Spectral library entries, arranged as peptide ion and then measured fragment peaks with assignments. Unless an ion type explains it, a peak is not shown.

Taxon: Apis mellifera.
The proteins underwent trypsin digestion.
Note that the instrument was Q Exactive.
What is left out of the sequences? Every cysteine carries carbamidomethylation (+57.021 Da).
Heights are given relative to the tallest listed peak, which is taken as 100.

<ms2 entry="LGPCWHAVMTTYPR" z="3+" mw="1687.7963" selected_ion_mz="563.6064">
<mz_array>110.071 127.087 133.043 136.075 143.118 155.082 158.093 171.113 175.120 209.104 230.096 255.144 258.091 272.173 296.152 308.171 315.112 324.145 362.174 376.170 395.183 410.180 418.208 435.236 444.170 484.177 536.283 581.226 631.315 637.330 652.267 750.358 751.333 768.367 867.437 938.475 1075.528 1261.597 1421.644 1575.717</mz_array>
<intensity_array>18 9 10 15 14 4 3 12 20 6 4 22 20 16 3 3 19 10 8 8 3 3 4 10 7 4 22 31 3 59 37 9 11 90 52 100 80 16 6 18</intensity_array>
<label>"immonium H" "int GP-CO" "immonium C(cam)" "immonium Y" "a2+" "int GP" "y1-NH3+" "b2+" "y1+" "int HA" "int PC-CO" "y2-NH3+" "int PC" "y2+" "int WH-CO" "int HAV" "int GPC" "int WH" "int TYP" "b6++" "int WHA" "b4-H2O+" "y3-NH3+" "y3+" "int PCW" "int CWH" "y4+" "int PCWH" "y10++" "y5+" "int PCWHA" "y6-H2O+" "b6+" "y6+" "y7+" "y8+" "y9+" "y10+" "y11+" "y13+"</label>
</ms2>
Estimated probability: 99%

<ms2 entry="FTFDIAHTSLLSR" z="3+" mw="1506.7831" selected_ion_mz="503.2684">
<mz_array>110.071 120.081 158.093 173.127 175.119 201.123 209.103 221.128 229.117 231.112 235.107 245.125 249.124 263.101 300.157 310.151 322.185 358.210 364.151 375.233 376.187 442.750 488.320 575.349 630.337 658.380 676.398 795.446 796.439 813.457 866.479 884.497 997.572 1112.584</mz_array>
<intensity_array>18 100 2 1 11 7 7 29 4 5 4 2 8 8 1 1 1 1 11 3 2 2 2 19 2 3 50 21 2 52 10 22 3 6</intensity_array>
<label>"immonium H" "immonium F" "y1-NH3+" "int SL-CO" "y1+" "int SL" "int AH" "a2+" "int DI" "b2-H2O+" "int FD-CO" "y2-NH3+" "b2+" "int FD" "int DIA" "int AHT" "int IAH" "y3-NH3+" "int TFD" "y3+" "int FDI" "y8++" "y4+" "y5+" "y11++" "y6-H2O+" "y6+" "y7-H2O+" "y7-NH3+" "y7+" "y8-H2O+" "y8+" "y9+" "y10+"</label>
</ms2>
Estimated probability: 99%

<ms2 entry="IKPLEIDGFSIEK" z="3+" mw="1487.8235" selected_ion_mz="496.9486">
<mz_array>120.081 129.102 130.086 147.113 258.143 274.119 276.155 286.139 292.129 320.124 340.187 389.238 453.267 468.277 476.271 564.333 568.293 581.366 623.338 680.359 777.377 795.386 908.466</mz_array>
<intensity_array>88 100 24 30 29 9 28 4 3 9 46 10 3 16 54 10 12 10 10 53 5 62 4</intensity_array>
<label>"immonium F" "y1-H2O+" "y1-NH3+" "y1+" "y2-H2O+" "int GFS-H2O" "y2+" "int IDG" "int GFS" "int DGF" "int PLE" "y3+" "int PLEI" "int KPLE" "y4+" "b5-NH3+" "int PLEID" "b5+" "y5+" "y6+" "y7-H2O+" "y7+" "y8+"</label>
</ms2>
Estimated probability: 98%

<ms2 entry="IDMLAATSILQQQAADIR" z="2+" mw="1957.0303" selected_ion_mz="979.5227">
<mz_array>158.092 175.119 185.128 201.123 217.136 229.117 245.132 247.073 256.166 288.202 300.155 316.168 332.161 342.148 360.157 371.191 373.206 386.168 387.202 403.232 431.197 445.246 473.241 474.261 544.275 545.305 615.313 655.344 673.359 716.363 783.404 784.396 785.387 801.419 898.461 911.466 912.448 929.477 1042.563 1155.643 1225.651 1242.677 1326.693 1343.725 1414.765 1467.794 1485.796</mz_array>
<intensity_array>2 19 5 6 5 17 5 10 2 100 8 5 2 2 42 3 2 2 2 12 23 5 3 8 6 15 6 8 15 3 6 7 11 28 3 3 10 56 98 43 2 78 4 98 72 4 58</intensity_array>
<label>"y1-NH3+" "y1+" "int LA" "a2+" "int ML-CO" "b2+" "int ML" "int DM" "int LAA" "y2+" "int ADI" "int MLA" "a3+" "b3-H2O+" "b3+" "int AADI" "int ATSI" "int QAAD" "int MLAA" "y3+" "int DMLA" "a4+" "b4+" "y4+" "b5+" "y5+" "b6+" "y6-H2O+" "y6+" "b7+" "y7-H2O+" "y7-NH3+" "b8-H2O+" "y7+" "b9-H2O+" "y8-H2O+" "y8-NH3+" "y8+" "y9+" "y10+" "y11-NH3+" "y11+" "y12-NH3+" "y12+" "y13+" "y14-H2O+" "y14+"</label>
</ms2>
Estimated probability: 99%

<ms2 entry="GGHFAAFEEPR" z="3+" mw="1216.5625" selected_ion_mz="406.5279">
<mz_array>110.072 120.081 158.093 175.118 191.084 252.108 255.145 272.171 401.217 442.220 470.217 512.245 530.257</mz_array>
<intensity_array>27 100 5 44 3 7 12 51 4 5 5 4 17</intensity_array>
<label>"immonium H" "immonium F" "y1-NH3+" "y1+" "b4-H2O++" "b3+" "y2-NH3+" "y2+" "y3+" "a5+" "b5+" "y4-H2O+" "y4+"</label>
</ms2>
Estimated probability: 99%

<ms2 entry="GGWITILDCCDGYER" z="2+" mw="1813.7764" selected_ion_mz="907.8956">
<mz_array>136.075 159.091 175.119 187.144 199.180 215.138 227.174 301.129 497.254 515.254 524.243 959.331 1074.360 1187.438 1401.571</mz_array>
<intensity_array>27 91 25 12 24 60 16 77 17 18 71 85 65 100 78</intensity_array>
<label>"immonium Y" "immonium W" "y1+" "int IT-CO" "int IL-CO" "int IT" "int IL" "b3+" "b5-H2O+" "b5+" "y4+" "y7+" "y8+" "y9+" "y11+"</label>
</ms2>
Estimated probability: 99%